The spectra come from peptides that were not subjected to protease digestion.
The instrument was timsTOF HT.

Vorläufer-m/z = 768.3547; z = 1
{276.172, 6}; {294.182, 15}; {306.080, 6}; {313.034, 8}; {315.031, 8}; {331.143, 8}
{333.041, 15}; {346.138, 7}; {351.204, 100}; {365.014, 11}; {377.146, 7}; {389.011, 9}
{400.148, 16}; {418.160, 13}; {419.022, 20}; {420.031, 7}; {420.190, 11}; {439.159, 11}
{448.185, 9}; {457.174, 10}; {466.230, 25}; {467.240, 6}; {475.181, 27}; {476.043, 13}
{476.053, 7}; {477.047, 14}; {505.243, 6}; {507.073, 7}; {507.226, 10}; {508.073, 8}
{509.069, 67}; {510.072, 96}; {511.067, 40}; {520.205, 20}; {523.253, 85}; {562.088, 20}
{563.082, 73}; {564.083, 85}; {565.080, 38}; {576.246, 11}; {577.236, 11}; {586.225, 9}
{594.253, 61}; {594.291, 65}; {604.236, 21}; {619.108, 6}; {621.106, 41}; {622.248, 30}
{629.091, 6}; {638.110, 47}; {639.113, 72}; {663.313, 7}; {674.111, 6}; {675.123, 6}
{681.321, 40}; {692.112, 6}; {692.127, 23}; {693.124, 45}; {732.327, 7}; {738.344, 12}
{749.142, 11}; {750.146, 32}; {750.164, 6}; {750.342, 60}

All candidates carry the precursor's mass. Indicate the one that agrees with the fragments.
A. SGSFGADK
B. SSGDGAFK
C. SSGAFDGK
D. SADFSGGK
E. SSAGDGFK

E fits best.

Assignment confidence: confident, 99%
Identified fragments: 294.182 = y2 | 351.204 = y3 | 466.230 = y4 | 523.253 = y5 | 594.291 = y6 | 681.321 = y7 | 418.160 = b5 | 475.181 = b6 | 622.248 = b7 | 276.172 = y2-H2O | 505.243 = y5-H2O | 663.313 = y7-H2O | 400.148 = b5-H2O | 457.174 = b6-H2O | 604.236 = b7-H2O | 594.253 = a7 | 750.342 = parent-H2O | 377.146 = int. GDGF